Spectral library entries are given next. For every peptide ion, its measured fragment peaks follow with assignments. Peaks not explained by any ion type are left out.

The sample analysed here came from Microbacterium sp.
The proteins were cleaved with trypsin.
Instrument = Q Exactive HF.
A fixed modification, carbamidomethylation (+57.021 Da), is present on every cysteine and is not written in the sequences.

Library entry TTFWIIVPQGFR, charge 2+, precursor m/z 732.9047
> 816.475 999 "y(7)"
> 120.081 657 "Imm-F"
> 929.553 518 "y(8)"
> 604.319 407 "y(5)"
> 703.384 389 "y(6)"
> 159.091 387 "Imm-W"
> 1115.634 188 "y(9)"
> 332.161 187 "b(3)-18"
> 185.092 129 "b(2)-18"
> 334.156 124 "int. FW"
> 175.120 114 "y(1)"
Confidence: confident